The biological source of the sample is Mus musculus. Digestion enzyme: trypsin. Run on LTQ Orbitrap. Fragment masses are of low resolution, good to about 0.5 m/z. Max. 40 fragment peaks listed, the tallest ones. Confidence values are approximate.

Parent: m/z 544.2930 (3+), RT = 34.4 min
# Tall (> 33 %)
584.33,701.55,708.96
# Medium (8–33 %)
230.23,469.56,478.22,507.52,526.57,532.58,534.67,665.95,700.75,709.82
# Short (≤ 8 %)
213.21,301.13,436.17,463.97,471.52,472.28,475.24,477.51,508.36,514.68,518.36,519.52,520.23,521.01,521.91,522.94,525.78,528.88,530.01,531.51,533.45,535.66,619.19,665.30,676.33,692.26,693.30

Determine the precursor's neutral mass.
1629.857 Da, found by subtracting 1.00728 from the m/z and multiplying the difference by 3.

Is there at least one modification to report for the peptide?
Yes, report a heavy SILAC label on K8 and a heavy SILAC label on R15.

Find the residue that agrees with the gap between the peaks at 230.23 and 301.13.
The interval measures 70.90 and matches alanine (A), residue mass 71.04.

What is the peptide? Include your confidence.
#1 TQAYPDQK(+6.02)PGTSGLR(+6.02)	confident, 99%

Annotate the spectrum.
230.23 b2; 301.13 b3; 469.56 b8++ or y9-H2O++; 478.22 y9++; 518.36 b9++; 584.33 y11++; 665.95 y12++; 693.30 y7; 701.55 y13++

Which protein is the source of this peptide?
Phosphoglucomutase-1 (Pgm1, Q9D0F9), residues 9 to 23.

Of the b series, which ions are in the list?
b2, b3 and b9.

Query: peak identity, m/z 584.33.
The peak at m/z 584.33 is y11++: the last 11 residues (PDQKPGTSGLR), charge 2+.

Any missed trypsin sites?
Zero missed sites.